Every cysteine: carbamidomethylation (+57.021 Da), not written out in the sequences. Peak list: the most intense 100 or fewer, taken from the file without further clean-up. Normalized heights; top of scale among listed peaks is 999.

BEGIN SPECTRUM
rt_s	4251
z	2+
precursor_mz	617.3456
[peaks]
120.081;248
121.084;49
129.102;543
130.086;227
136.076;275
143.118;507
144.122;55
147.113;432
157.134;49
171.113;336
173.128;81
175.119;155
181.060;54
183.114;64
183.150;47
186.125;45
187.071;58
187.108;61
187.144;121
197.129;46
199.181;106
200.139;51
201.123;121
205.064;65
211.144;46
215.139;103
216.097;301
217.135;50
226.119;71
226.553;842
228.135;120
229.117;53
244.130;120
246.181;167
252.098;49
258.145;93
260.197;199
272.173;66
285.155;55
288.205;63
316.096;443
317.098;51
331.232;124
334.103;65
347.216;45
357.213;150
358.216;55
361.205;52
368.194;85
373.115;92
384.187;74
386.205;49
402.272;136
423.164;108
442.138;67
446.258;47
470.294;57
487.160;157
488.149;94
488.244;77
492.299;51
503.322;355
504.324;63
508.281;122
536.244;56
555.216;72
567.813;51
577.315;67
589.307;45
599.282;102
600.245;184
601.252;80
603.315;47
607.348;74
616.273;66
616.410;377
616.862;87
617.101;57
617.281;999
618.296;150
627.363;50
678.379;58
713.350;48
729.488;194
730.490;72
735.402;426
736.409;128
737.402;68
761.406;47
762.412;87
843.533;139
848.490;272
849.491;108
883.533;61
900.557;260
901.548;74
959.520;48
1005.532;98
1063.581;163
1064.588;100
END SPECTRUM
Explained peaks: 147.113 (y1), 246.181 (y2), 361.205 (y3), 508.281 (y4), 607.348 (y5), 678.379 (y6), 735.402 (y7), 848.490 (y8), 1063.581 (y10), 171.113 (b2), 258.145 (b3), 386.205 (b4), 129.102 (y1-H2O), 130.086 (y1-NH3), 959.520 (y9-NH3), 368.194 (b4-H2O), 143.118 (a2), 228.135 (internal GAV), 120.081 (imm. F), 121.084 (imm. F 13C), 144.122 (a2 13C), 736.409 (y7 13C), 849.491 (y8 13C), 1064.588 (y10 13C)
Call: AVSQLGAVFN[Deamidated]VK, very high, 99%
Mods: deamidation on N10 | Molecular formula: C56H92N14O17 | Precursor mass error: +0.1 ppm | Intensity explained: 32% | Bonds covered: 10 of 11 | Taxon: Fervidobacterium pennivorans | Precursor neutral mass: 1232.677 Da

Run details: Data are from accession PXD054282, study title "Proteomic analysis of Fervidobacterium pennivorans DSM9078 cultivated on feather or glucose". Taxon: Fervidobacterium pennivorans DSM 9078. Conditions of this sample: strain: DSM 9078; genome: CP003260. The proteins underwent trypsin digestion. Note that the instrument was Orbitrap Exploris 480.